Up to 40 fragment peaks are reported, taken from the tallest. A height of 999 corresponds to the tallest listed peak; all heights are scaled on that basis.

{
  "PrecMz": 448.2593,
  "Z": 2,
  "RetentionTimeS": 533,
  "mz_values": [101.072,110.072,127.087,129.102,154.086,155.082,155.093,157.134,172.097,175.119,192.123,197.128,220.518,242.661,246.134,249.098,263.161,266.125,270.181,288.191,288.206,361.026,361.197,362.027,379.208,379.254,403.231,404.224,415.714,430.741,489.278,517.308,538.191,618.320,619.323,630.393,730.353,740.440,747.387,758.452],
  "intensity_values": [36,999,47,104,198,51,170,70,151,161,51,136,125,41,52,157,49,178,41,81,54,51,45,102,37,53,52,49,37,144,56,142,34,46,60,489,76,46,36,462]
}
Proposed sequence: HQILQTR (0.99)
PTMs: none
Identified fragments: 101.072: immonium Q; 110.072: immonium H; 175.119: y(1); 249.098: b(2)-NH3; 266.125: b(2); 379.208: b(3); 404.224: y(3); 517.308: y(4); 630.393: y(5); 740.440: y(6)-H2O; 758.452: y(6)

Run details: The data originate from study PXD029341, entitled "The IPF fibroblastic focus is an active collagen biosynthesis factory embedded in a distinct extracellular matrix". Sample from Homo sapiens. Sample details: material: lung tissue, laser capture microdissected; clinical group: idiopathic pulmonary fibrosis. The protein sample was treated with trypsin for digestion. Which instrument and fragmentation? Q Exactive HF and HCD.